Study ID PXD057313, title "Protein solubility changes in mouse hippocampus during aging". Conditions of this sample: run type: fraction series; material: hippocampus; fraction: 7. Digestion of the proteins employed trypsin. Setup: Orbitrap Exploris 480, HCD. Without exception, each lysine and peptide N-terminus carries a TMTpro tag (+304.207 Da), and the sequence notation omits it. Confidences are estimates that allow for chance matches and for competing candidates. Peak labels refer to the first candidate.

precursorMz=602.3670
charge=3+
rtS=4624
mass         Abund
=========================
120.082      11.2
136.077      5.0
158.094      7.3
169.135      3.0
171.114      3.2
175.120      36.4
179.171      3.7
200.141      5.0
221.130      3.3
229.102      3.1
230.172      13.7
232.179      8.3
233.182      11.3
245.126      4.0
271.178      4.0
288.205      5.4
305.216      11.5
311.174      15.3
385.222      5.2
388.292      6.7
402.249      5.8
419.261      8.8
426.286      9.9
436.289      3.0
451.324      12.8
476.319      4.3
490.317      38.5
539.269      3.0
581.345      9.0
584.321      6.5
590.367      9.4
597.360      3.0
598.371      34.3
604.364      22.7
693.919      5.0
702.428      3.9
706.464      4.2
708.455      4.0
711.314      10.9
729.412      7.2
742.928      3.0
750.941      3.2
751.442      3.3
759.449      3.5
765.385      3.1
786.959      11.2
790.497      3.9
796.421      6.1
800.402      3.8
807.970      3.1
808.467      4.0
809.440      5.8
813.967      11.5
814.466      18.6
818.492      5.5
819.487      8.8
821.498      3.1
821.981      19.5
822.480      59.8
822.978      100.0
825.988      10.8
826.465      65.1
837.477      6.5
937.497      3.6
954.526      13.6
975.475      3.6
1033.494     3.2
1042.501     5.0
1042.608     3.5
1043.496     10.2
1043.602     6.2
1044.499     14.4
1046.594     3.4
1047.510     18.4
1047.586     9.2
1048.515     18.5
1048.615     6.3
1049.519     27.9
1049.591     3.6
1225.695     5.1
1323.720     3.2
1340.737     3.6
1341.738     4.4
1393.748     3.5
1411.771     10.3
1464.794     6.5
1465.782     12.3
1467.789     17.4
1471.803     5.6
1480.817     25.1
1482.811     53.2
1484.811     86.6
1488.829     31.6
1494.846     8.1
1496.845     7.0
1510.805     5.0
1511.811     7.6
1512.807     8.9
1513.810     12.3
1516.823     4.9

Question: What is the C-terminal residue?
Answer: Arginine (R).

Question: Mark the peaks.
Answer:
158.094	y1-NH3
175.120	y1
271.178	y2-NH3
288.205	y2
305.216	cleaved tag
311.174	PVN internal
385.222	y3-NH3
402.249	y3
419.261	b1
426.286	b2++
490.317	b3++
539.269	PMPVN internal
581.345	y5-NH3
598.371	y5
604.364	b5++
693.919	y9++
702.428	b7++
729.412	y6
750.941	b8-NH3++
751.442	b8-NH3++ M+1
759.449	b8++
809.440	y7-NH3
826.465	y7
937.497	y8-NH3
954.526	y8

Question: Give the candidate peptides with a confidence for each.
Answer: NKQPMPVNIR
Confidence: near certain

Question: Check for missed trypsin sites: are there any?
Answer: n = 1; after K2.

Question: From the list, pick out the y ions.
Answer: y1, y2, y3, y5, y6, y7, y8 and y9.

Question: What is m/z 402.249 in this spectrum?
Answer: The peak at m/z 402.249 comes from y3, that is, the last 3 residues (NIR), charge 1+.